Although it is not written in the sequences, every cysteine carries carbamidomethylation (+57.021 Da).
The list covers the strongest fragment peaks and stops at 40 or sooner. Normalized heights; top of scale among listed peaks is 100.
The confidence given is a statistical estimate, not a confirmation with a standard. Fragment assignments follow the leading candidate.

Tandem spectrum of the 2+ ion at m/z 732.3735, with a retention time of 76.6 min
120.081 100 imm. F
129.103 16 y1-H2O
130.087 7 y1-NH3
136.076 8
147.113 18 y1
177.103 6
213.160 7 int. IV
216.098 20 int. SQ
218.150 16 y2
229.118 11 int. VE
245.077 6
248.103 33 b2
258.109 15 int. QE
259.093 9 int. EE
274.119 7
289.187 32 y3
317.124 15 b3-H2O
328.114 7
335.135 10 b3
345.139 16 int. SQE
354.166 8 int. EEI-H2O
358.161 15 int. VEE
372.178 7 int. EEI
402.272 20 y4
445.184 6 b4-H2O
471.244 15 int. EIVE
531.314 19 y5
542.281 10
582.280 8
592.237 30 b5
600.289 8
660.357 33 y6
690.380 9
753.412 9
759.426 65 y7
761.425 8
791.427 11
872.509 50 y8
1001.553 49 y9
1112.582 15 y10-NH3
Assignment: [+43.0058]-GFSQEIVEEIAAK
Confidence in the match: 90%
Calculated mass: 1462.7304 Da
Precursor error: +1.4 ppm
Explained intensity: 87%
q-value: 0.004
Neutral mass: 1462.732 Da
Order not shown by the fragments: G1-F2

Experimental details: Digest: trypsin. The measurements were made on Q Exactive.